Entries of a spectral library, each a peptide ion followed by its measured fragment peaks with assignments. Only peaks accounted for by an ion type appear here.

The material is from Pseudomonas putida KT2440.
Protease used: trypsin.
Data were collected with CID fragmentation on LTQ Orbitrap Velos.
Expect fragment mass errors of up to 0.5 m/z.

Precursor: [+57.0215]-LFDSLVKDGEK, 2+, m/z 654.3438
290.2	52	a2
318.3	14	b2
333.3	47	y3
433.3	31	b3
438.4	12	y8^2
448.2	74	y4
449.4	11	y4 M+1
502.2	33	b4-18
503.3	15	b4-18 M+1
520.2	24	b4
558.2	15	y5-18
569.3	22	y10^2
576.4	30	y5
615.3	35	b5-18
675.3	38	y6
732.4	14	b6
788.5	18	y7
860.5	26	b7
861.5	13	b7 M+1
875.5	47	y8
876.5	22	y8 M+1
972.5	15	y9-18
975.5	51	b8
976.5	25	b8 M+1
990.4	100	y9
991.4	49	y9 M+1
1137.5	28	y10
1138.5	17	y10 M+1
Confidence in the match: fairly confident

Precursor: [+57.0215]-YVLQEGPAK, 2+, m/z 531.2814
193.0	23	a1
292.2	61	a2
315.3	4	y3
320.2	23	b2
372.3	9	y4
373.3	2	y4 M+1
433.1	9	b3
434.3	3	b3 M+1
501.2	8	y5
502.3	3	y5 M+1
561.2	3	b4
612.2	5	y6-17
629.3	17	y6
630.3	6	y6 M+1
690.3	4	b5
742.3	100	y7
743.3	41	y7 M+1
747.4	3	b6
841.4	5	y8
915.4	2	b8
Confidence in the match: fairly confident